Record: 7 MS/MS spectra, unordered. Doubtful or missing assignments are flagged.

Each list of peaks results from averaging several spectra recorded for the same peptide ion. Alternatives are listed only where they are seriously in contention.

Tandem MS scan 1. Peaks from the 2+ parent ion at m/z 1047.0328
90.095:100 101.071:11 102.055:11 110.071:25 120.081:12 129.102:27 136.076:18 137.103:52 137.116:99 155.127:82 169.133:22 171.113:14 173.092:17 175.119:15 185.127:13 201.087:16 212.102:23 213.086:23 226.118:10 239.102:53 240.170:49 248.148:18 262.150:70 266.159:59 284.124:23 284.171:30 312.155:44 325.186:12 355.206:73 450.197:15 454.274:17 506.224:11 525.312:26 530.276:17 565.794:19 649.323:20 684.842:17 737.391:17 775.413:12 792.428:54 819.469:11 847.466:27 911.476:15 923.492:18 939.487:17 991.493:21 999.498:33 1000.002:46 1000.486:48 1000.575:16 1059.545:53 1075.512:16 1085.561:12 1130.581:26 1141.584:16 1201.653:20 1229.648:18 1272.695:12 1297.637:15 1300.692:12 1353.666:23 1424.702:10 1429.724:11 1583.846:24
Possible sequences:
* (prop)-MLDPNLLR(prop)NEPDAVAEK(prop) (confidence 60%)
Fragment ions: 1353.666 is y11; 185.127 is y1-H2O; 506.224 is y9-NH3²⁺; 102.055 is immonium E

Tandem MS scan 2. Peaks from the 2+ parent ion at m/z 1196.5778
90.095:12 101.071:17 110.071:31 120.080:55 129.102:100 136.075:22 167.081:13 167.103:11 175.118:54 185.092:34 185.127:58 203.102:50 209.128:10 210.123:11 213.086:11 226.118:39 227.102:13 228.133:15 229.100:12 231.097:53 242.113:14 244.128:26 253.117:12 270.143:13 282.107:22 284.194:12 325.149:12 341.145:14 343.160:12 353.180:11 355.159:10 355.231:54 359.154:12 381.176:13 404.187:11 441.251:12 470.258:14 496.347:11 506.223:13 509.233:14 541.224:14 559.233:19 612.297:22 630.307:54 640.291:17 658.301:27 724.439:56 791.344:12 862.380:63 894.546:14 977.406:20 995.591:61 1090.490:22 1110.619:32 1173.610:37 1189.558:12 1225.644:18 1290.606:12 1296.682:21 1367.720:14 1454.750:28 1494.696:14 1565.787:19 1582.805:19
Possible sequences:
* ASTTMDVQSAADDTGLPM(cam)LVVR(cam) (confidence 35%)
* ASTTM(cam)DVQSAADDTGLPMLVVR(cam) (confidence 20%)
Fragment ions, taking the likeliest candidate: 1454.750 is y13-NH3; 242.113 is b3-H2O; 343.160 is b4-H2O; 101.071 is immonium Q

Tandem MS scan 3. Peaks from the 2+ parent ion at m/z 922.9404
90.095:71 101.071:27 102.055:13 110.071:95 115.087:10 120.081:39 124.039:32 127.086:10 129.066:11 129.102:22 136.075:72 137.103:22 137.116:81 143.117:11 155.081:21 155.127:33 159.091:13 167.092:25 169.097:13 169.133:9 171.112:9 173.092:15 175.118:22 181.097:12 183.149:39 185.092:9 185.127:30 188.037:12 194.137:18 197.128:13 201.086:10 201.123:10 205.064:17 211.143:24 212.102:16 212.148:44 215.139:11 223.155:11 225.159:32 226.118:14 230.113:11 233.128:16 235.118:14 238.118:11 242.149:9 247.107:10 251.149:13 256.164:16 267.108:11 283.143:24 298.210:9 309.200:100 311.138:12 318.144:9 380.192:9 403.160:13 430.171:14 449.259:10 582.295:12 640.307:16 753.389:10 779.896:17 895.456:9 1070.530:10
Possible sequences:
* GM(ox)PLYEHIAELN(deam)GTPGK(deam) (confidence 60%)
Fragment ions: 205.064 is b2; 238.118 is b3-CH4SO; 102.055 is immonium E; 110.071 is immonium H; 136.075 is immonium Y

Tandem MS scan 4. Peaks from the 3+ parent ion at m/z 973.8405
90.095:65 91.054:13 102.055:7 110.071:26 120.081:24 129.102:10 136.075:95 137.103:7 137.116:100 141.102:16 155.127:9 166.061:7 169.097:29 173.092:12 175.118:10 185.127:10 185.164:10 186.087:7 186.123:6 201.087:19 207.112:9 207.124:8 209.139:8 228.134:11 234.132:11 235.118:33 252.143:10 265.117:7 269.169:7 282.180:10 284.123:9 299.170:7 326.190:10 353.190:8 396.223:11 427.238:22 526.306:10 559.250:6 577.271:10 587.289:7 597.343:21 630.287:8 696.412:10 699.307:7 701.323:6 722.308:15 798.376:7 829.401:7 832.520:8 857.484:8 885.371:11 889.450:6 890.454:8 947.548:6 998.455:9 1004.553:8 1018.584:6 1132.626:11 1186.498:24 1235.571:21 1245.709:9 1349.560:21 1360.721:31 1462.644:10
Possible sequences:
* AEYTPHVDTGDYIIVLNADK(+8)VAVTGNK(+8) (confidence 99%)
Elemental formula: C117[13C]12H203N29[15N]4O43
Matched intensity: 49%
Species: Escherichia coli
Fragment ions: 155.127 is y1; 269.169 is y2; 326.190 is y3; 427.238 is y4; 526.306 is y5; 597.343 is y6; 696.412 is y7; 832.520 is y8; 947.548 is y9; 1018.584 is y10; 1132.626 is y11; 1245.709 is y12; 201.087 is b2; 699.307 is b6; 798.376 is b7; 1186.498 is b11; 1349.560 is b12; 1462.644 is b13; 137.116 is y1-H2O; 252.143 is y2-NH3; 173.092 is a2; 299.170 is int(LNA); 102.055 is immonium E; 110.071 is immonium H; 136.075 is immonium Y

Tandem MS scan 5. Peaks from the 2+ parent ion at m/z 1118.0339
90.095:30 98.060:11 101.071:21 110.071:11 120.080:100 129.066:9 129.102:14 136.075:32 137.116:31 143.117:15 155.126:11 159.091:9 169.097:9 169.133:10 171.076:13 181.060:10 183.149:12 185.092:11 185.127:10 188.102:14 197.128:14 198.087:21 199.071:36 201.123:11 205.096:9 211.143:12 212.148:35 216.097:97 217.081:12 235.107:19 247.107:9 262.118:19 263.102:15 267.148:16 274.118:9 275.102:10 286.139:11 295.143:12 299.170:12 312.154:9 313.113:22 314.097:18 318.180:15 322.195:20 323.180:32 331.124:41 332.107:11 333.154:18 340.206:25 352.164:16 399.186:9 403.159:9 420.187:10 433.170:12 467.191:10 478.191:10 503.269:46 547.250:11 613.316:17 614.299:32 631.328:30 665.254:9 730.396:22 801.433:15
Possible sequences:
* NTDFF(deam)GLVDGLNFAVQYQGK(deam) (confidence 60%)
Fragment ions: 613.316 is y11²⁺; 216.097 is b2; 331.124 is b3; 478.191 is b4; 198.087 is b2-H2O; 199.071 is b2-NH3; 313.113 is b3-H2O; 314.097 is b3-NH3; 665.254 is b6-H2O; 188.102 is a2; 286.139 is int(DGL); 299.170 is int(AVQ); 318.180 is int(FAV); 333.154 is int(NFA); 420.187 is int(QYQ); 101.071 is immonium Q; 120.080 is immonium F; 136.075 is immonium Y

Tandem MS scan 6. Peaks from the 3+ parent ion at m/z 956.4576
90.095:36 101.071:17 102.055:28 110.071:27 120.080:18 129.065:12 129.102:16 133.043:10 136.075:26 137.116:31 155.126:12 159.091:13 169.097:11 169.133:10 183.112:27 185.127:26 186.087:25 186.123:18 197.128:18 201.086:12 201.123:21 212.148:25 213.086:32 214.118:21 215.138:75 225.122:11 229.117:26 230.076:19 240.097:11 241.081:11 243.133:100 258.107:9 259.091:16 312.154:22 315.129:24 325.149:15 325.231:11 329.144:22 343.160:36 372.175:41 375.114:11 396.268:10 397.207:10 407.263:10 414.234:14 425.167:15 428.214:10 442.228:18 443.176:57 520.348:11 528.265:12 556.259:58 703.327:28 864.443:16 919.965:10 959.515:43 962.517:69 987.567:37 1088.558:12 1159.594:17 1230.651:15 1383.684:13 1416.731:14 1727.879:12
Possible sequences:
* LEEVNAELEQPDVWN(deam)EPER(cit)AQALGK(deam) (confidence 15%)
* LEEVN(deam)AELEQPDVWNEPER(cit)AQALGK(deam) (confidence 15%)
* LEEVNAELEQPDVWNEPER(cit)AQ(deam)ALGK(deam) (confidence 10%)
* LEEVNAELEQ(deam)PDVWNEPER(cit)AQALGK(deam) (confidence 5%)
Fragment ions, taking the likeliest candidate: 243.133 is b2; 372.175 is b3; 1383.684 is y12-H2O; 225.122 is b2-H2O; 215.138 is a2; 101.071 is immonium Q; 102.055 is immonium E; 159.091 is immonium W

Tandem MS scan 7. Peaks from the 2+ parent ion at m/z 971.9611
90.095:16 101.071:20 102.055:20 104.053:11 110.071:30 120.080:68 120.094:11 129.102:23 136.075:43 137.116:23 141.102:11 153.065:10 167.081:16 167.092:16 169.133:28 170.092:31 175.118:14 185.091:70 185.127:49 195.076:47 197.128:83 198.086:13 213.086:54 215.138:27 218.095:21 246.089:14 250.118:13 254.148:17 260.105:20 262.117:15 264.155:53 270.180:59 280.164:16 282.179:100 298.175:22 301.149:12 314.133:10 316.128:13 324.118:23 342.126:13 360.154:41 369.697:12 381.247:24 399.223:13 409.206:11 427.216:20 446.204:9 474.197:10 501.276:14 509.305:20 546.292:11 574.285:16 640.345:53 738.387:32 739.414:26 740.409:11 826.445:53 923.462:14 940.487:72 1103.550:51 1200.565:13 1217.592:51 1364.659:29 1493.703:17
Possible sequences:
* LMT(cam)EFNYNSVMQVPR(cam) (confidence 60%)
Fragment ions: 101.071 is immonium Q; 102.055 is immonium E; 104.053 is immonium M; 120.080 is immonium F; 136.075 is immonium Y

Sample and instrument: Taxonomy: Escherichia coli. Dissociation method: HCD.